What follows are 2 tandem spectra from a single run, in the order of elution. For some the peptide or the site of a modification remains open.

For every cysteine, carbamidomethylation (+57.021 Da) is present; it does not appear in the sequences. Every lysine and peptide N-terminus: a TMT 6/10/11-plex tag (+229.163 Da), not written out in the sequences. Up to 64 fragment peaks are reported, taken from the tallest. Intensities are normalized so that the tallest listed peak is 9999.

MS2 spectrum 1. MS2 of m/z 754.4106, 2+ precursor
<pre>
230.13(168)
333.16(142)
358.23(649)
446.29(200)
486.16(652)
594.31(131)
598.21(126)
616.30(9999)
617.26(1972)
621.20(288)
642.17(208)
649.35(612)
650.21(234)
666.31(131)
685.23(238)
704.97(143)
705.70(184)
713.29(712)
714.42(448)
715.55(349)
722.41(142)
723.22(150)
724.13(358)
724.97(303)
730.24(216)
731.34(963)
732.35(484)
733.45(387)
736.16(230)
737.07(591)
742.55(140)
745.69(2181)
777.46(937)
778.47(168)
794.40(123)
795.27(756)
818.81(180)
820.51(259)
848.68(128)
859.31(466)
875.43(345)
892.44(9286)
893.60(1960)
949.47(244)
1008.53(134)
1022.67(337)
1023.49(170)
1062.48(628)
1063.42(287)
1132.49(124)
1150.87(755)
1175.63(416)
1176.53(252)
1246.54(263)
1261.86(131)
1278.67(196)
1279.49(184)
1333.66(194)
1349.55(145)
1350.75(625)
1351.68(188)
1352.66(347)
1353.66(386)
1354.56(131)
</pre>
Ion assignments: 616.30: y(6), 731.34: y(7), 859.31: y(8), 1022.67: y(9), 358.23: b(1), 486.16: b(2), 649.35: b(3), 777.46: b(4), 892.44: b(5), 949.47: b(6), 1062.48: b(7), 1175.63: b(8), 1246.54: b(9), 713.29: y(7)-H2O, 875.43: b(5)-NH3, 745.69: parent-H2O^2+, 617.26: y(6) M+1, 650.21: b(3) M+1, 732.35: y(7) M+1, 778.47: b(4) M+1, 893.60: b(5) M+1, 1023.49: y(9) M+1, 1063.42: b(7) M+1, 1176.53: b(8) M+1
Peptide call: QQYQN(+0.98)GLLASR [0.99]
Molecular formula: C62[13C]4H107N18[15N]O21
Precursor error: +4.8 ppm
Protein: Metal transporter CNNM4 (CNNM4, Q6P4Q7)

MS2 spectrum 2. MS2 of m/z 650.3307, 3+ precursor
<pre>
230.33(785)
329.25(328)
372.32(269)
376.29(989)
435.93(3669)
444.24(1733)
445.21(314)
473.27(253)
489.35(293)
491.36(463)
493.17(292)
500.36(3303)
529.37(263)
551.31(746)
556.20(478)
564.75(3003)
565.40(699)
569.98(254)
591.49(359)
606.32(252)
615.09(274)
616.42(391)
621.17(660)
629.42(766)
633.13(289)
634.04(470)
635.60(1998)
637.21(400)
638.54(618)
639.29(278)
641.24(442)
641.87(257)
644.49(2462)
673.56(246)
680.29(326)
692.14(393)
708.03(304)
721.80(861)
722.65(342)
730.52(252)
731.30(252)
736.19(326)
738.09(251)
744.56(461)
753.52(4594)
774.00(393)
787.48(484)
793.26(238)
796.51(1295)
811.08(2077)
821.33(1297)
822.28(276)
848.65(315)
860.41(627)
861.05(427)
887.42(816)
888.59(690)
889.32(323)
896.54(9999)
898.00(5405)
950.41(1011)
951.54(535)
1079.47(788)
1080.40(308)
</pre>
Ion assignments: no assignments
Peptide call: not identified

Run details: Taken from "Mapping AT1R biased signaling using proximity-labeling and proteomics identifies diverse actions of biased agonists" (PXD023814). Biological source: Homo sapiens. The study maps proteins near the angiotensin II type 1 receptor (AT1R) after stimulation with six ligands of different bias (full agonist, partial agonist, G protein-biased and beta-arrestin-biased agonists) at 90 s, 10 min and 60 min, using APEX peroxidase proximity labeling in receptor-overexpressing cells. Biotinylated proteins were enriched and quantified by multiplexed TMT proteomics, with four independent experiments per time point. Conditions of this sample: material: cells (streptavidin-enriched proximity-labeled proteins); genotype: doxycycline-inducible AT1R-APEX overexpression; extract: biotin-streptavidin enrichment; method: TMT multiplexed labeling, Orbitrap. The enzyme used for digestion was trypsin. The peptide ions were fragmented by CID. Fragment tolerance: 0.5 m/z.